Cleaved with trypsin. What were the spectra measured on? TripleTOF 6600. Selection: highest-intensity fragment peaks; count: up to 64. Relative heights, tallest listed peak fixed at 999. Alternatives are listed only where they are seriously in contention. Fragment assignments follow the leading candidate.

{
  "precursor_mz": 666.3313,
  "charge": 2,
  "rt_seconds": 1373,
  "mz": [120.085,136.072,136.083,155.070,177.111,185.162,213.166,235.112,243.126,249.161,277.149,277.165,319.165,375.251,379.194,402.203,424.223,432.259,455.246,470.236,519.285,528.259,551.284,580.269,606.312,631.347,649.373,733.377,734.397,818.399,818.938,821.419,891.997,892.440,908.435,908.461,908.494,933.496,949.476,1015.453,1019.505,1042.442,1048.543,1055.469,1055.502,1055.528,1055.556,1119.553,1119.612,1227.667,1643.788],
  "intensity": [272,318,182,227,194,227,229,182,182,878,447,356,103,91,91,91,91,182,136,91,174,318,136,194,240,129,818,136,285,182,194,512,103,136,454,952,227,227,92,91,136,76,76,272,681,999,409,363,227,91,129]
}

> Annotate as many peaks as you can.
ion	m/z
y4	432.259
y5	519.285
y6	606.312
y7	734.397
y8	821.419
y9	908.435
y10	1055.502
y10^2+	528.259
b2	277.149
b3	424.223
y8-H2O^2+	402.203
b5-H2O	580.269
a1	136.072
a2	249.161

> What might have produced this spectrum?
YLFSSQSSGISR [99%]

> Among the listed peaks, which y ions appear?
y4, y5, y6, y7, y8, y9 and y10.

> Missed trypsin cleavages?
There are none.

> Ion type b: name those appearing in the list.
b2 and b3.